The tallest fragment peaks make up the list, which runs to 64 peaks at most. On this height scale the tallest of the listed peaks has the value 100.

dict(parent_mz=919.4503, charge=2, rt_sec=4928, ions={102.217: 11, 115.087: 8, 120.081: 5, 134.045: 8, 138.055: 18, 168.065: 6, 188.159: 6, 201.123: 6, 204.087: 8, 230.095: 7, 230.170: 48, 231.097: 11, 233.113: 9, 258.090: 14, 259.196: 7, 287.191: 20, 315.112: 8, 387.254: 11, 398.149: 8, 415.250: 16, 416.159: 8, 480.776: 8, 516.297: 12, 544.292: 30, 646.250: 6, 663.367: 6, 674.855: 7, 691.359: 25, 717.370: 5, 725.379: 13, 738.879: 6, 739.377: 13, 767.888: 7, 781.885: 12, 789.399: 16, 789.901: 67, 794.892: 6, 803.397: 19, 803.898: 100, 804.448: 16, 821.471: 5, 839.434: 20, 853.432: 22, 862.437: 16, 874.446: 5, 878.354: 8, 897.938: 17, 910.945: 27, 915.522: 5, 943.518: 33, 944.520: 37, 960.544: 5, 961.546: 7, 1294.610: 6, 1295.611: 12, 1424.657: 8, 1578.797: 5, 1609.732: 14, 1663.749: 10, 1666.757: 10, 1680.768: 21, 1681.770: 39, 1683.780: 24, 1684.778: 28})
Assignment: (tmt)-GQEFLRPC(cam)GTTEVD
Certainty: 0.99
Modifications: a TMT 6/10/11-plex tag on the N-terminus and carbamidomethylation on C8 | Calculated monoisotopic mass: 1836.8879 Da | Share of listed intensity explained: 37% | Bond coverage: 9 of 13 | Protein: Prolyl 4-hydroxylase subunit alpha-2 (P4ha2, Q60716) | Residues: 524-537 | Organism: Mus musculus | Order taken from the database: P7-T11
Interpreted peaks: immonium F (120.08), y1 (134.05), intact tag (230.17), y2 (233.11), a1 (259.20), b1 (287.19), internal-PC(cam)G (315.11), a2 (387.25), b2 (415.25), internal-PC(cam)GT (416.16), a3 (516.30), b3 (544.29), internal-PC(cam)GTTE (646.25), a4 (663.37), b4 (691.36), b11++ (738.88), b12++ (803.40), b5 (804.45), y8 (878.35), parent-NH3++ (910.95), b6-NH3 (943.52), b6-NH3 iso1 (944.52), b6 (960.54), y11 (1294.61)

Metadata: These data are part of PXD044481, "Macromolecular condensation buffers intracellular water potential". Taxon: Mus musculus. Sample details: material: primary lung fibroblasts; tmt channels: control, hypoosmotic, hyperosmotic, low temperature, high temperature (duplicates) mixed in one run. The proteins underwent trypsin digestion. Spectra were recorded on Q Exactive using HCD fragmentation.